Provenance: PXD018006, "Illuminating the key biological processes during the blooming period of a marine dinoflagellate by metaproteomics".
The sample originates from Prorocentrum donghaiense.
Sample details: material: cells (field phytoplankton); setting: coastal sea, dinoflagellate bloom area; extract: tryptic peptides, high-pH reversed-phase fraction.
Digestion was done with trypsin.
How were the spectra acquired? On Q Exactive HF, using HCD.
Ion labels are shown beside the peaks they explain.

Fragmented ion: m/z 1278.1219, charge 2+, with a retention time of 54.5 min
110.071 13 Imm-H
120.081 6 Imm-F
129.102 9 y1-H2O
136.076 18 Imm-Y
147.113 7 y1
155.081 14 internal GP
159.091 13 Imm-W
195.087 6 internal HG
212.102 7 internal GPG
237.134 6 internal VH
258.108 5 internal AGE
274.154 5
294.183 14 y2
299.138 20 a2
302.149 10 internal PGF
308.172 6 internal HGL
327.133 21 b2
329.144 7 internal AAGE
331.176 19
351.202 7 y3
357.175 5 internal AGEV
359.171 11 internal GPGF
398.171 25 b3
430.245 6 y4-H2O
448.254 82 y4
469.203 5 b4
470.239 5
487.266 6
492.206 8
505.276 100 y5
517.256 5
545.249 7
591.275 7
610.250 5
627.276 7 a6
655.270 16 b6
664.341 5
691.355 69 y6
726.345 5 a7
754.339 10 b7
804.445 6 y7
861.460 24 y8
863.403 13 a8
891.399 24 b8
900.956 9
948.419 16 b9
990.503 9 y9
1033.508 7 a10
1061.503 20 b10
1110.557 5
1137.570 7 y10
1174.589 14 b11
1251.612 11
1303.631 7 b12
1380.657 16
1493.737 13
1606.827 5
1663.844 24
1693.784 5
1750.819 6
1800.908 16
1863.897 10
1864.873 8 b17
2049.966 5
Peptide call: YYAAGEVHGLIEDFEGIWGPGFK (confident)
PTMs: none
Formula: C122H167N27O34
Monoisotopic mass: 2554.2169 Da
Error: +4.8 ppm
Intensity explained: 78%
Order taken from the database: G5-E6